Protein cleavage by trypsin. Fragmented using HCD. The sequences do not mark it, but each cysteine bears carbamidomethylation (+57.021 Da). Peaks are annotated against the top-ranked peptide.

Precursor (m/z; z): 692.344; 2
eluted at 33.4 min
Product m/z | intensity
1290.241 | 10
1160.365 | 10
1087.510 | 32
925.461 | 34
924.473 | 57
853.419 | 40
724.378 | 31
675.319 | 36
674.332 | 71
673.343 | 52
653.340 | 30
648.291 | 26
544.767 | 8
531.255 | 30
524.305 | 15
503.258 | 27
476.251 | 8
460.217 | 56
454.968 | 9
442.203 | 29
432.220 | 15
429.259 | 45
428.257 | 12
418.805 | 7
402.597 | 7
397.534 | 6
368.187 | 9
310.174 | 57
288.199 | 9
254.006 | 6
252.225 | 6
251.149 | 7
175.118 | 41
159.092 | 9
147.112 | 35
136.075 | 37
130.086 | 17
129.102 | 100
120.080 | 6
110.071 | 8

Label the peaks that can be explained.
* 147.112 = y1 +K
* 310.174 = y2 +Y
* 524.305 = y4 +TL
* 653.340 = y5 +E
* 724.378 = y6 +A
* 853.419 = y7 +E
* 924.473 = y8 +A
* 1087.510 = y9 +Y
* 460.217 = b4
* 531.255 = b5 +A
* 129.102 = y1-H2O
* 130.086 = y1-NH3
* 442.203 = b4-H2O
* 432.220 = a4
* 503.258 = a5
* 136.075 = imm(Y)

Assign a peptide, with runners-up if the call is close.
1) [-17.0265]-QGKYAEAETLYK - 0.99

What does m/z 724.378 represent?
The ion y6 accounts for m/z 724.378: the last 6 residues (AETLYK), charge 1+.

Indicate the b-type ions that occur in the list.
b4 and b5.

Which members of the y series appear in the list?
y1, y2, y4, y5, y6, y7, y8 and y9.